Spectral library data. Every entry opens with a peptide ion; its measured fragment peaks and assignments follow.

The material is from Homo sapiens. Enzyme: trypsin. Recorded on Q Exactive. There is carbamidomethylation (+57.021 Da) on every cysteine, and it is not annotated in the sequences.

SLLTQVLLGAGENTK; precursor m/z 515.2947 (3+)
1) 120.081 <16>
2) 173.129 <76> "a(2)"
3) 175.119 <10>
4) 199.181 <19>
5) 201.123 <42> "b(2)"
6) 230.114 <27> "TQ internal"
7) 248.160 <10> "y(2)"
8) 256.165 <101>
9) 260.160 <43>
10) 314.205 <19> "b(3)"
11) 321.440 <10>
12) 325.187 <25> "LTQ-H2O internal"
13) 329.182 <28> "TQV internal"
14) 343.198 <21> "LTQ internal"
15) 345.179 <18> "y(3)-NH3"
16) 362.203 <58> "y(3)"
17) 384.931 <15>
18) 397.244 <25> "b(4)-H2O"
19) 415.257 <21> "b(4)"
20) 442.267 <29> "LTQV internal"
21) 479.714 <26>
22) 525.300 <54> "b(5)-H2O"
23) 543.316 <39> "b(5)"
24) 548.267 <331> "y(5)"
25) 619.304 <113> "y(6)"
26) 624.373 <114> "b(6)-H2O"
27) 642.385 <100> "b(6)"
28) 676.326 <1000> "y(7)"
29) 789.407 <474> "y(8)"
Confidence: 99%

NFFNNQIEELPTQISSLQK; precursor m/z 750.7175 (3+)
1) 120.081 <12> "Imm-F"
2) 147.113 <11> "y(1)"
3) 171.113 <12> "PT-CO internal"
4) 185.165 <14>
5) 199.108 <11> "PT internal"
6) 213.160 <20>
7) 234.124 <26> "a(2)"
8) 258.145 <12> "y(2)-NH3"
9) 259.092 <21> "EE internal"
10) 262.118 <20> "b(2)"
11) 309.157 <20> "PTQ-H2O internal"
12) 327.166 <33> "PTQ internal"
13) 357.153 <11> "NNQ internal"
14) 409.188 <27> "b(3)"
15) 440.251 <22> "LPTQ internal"
16) 475.285 <31> "y(4)"
17) 501.285 <62> "y(9)^2+"
18) 504.221 <14> "FNNQ internal"
19) 545.785 <108>
20) 562.321 <148> "y(5)"
21) 594.312 <551>
22) 675.404 <119> "y(6)"
23) 686.348 <54>
24) 731.285 <49>
25) 765.329 <134> "b(6)"
26) 803.464 <86> "y(7)"
27) 829.361 <164>
28) 862.468 <101>
29) 904.512 <167> "y(8)"
30) 914.489 <140>
31) 983.552 <169> "y(9)-H2O"
32) 993.513 <129>
33) 1001.564 <1000> "y(9)"
34) 1090.562 <534>
35) 1187.620 <430>
Confidence: 99%